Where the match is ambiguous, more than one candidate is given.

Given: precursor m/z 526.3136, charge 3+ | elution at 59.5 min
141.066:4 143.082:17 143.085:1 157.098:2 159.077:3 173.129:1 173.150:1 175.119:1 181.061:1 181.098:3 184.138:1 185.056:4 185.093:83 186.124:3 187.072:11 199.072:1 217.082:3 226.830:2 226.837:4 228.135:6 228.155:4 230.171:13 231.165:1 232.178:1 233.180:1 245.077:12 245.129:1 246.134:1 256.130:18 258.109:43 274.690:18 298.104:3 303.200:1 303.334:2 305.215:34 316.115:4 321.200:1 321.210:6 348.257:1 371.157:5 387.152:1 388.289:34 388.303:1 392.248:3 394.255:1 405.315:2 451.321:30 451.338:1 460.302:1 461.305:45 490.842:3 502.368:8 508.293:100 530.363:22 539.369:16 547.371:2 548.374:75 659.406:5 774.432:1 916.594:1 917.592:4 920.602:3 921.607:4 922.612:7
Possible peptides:
- (ac)-AAADEPK(tmtpro)PK(tmtpro) [0.99]
Formula: C58[13C]14H119N13[15N]4O21
Precursor error: +4.6 ppm
Explained intensity: 53%
Protein: Adenosine kinase (Adk, Q64640)
Position in protein: 2-10
Organism: Rattus norvegicus
Precursor neutral mass: 1575.919 Da
Ions assigned:
157.098,a2
185.093,b2
228.135,a3
256.130,b3
258.109,internal AAD
274.690,y2²⁺
298.104,internal ADE-H2O
305.215,cleaved tag
316.115,internal ADE
371.157,b4
387.152,internal AADE
451.321,y1
490.842,y3²⁺
530.363,y2-H2O
539.369,y4²⁺
548.374,y2
659.406,internal EPK(tmtpro)
774.432,internal DEPK(tmtpro)

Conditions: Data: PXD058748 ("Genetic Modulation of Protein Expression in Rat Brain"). The sample was sourced from Rattus norvegicus. Recorded for this sample: material: whole brain. Proteins were digested with trypsin. How were the spectra acquired? On Orbitrap Fusion, using HCD.